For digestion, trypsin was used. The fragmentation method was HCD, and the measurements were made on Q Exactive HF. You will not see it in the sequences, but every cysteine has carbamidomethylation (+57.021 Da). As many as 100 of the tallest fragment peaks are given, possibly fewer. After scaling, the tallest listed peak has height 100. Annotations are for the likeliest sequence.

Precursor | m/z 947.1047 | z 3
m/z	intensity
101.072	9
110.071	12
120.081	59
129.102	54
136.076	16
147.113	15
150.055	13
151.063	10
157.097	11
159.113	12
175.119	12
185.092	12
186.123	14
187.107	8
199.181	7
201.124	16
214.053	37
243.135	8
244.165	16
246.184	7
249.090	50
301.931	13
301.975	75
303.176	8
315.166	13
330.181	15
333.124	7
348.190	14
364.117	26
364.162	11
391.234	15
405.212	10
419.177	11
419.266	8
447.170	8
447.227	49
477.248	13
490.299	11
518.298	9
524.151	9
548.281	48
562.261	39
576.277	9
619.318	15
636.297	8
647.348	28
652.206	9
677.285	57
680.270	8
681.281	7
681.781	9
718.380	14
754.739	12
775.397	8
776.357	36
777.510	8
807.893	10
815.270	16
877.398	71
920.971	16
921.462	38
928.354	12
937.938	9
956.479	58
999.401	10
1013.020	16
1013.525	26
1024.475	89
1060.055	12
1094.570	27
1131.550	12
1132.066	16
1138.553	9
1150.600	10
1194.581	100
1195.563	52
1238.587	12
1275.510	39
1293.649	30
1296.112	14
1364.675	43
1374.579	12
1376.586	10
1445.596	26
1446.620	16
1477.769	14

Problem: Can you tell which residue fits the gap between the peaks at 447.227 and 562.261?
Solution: Taking the difference yields 115.034, in agreement with aspartate (D), residue mass 115.027.

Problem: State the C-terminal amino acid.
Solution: Residue: arginine (R).

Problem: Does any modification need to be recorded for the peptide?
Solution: Yes. What should be reported: oxidation on M2.

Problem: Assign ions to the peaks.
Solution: {"175.119": "y1", "303.176": "y3", "447.227": "y5", "562.261": "y6", "677.285": "y7", "776.357": "y8", "877.398": "y9", "1024.475": "y10", "1194.581": "y12", "1293.649": "y13", "1364.675": "y14", "1477.769": "y15", "920.971": "y18++", "956.479": "y19++", "1013.020": "y20++", "1094.570": "y21++", "1238.587": "y23++", "1296.112": "y24++", "249.090": "b2", "364.117": "b3", "524.151": "b4", "652.206": "b5", "815.270": "b6", "928.354": "b7", "999.401": "b8", "681.781": "b11++", "185.092": "b2-CH4SO", "129.102": "internal VG-CO", "157.097": "internal VG", "201.124": "internal TV", "348.190": "internal YIA", "364.162": "internal PEH", "405.212": "internal QYI", "477.248": "internal PEHI", "548.281": "internal PEHIA", "647.348": "internal PEHIAV", "101.072": "imm. Q", "110.071": "imm. H", "120.081": "imm. F", "136.076": "imm. Y", "1013.525": "y20++ iso1"}

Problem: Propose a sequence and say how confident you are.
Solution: TM(ox)DCQYIAPEHIAVGLFTVDDGSAGR
Chance of being right: 99%

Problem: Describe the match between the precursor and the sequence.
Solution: By calculation the m/z is 947.1057, which means an error of -1.1 ppm.

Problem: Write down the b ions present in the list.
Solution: b2, b3, b4, b5, b6, b7, b8 and b11.

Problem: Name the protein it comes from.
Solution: Chaperone protein ClpD, chloroplastic (CLPD, P42762), residues 185 to 210; the same sequence is also encoded elsewhere (other genes: 2).